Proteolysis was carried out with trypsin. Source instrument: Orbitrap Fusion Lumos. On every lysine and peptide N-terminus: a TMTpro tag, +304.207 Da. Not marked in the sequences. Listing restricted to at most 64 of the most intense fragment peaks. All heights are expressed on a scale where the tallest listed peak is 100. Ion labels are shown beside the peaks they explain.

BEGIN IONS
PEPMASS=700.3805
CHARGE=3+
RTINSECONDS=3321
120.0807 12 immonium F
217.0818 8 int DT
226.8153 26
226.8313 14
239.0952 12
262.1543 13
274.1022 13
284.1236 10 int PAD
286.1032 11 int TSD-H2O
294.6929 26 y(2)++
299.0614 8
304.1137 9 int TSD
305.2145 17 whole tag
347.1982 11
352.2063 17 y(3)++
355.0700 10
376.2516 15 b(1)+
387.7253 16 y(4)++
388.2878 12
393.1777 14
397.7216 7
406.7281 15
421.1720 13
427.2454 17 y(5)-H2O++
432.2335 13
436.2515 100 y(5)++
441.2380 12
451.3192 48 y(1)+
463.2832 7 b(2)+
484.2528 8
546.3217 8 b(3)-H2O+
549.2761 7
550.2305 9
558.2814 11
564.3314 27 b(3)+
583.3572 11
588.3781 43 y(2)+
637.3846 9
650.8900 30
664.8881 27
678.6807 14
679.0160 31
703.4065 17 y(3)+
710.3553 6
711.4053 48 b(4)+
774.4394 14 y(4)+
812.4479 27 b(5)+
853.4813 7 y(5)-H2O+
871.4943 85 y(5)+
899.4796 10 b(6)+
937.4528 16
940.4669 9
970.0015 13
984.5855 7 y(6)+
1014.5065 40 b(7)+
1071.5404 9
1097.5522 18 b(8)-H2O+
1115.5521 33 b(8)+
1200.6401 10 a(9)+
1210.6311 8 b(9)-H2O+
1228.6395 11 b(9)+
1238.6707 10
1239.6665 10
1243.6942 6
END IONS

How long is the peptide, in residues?
Number of residues: 14.

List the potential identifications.
ASTFTSDTLPADHK
Confidence: 0.99

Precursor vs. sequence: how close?
Calculation gives m/z 700.3803, hence an error of +0.2 ppm.

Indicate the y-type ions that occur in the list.
y1, y2, y3, y4, y5 and y6.

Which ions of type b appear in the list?
b1, b2, b3, b4, b5, b6, b7, b8 and b9.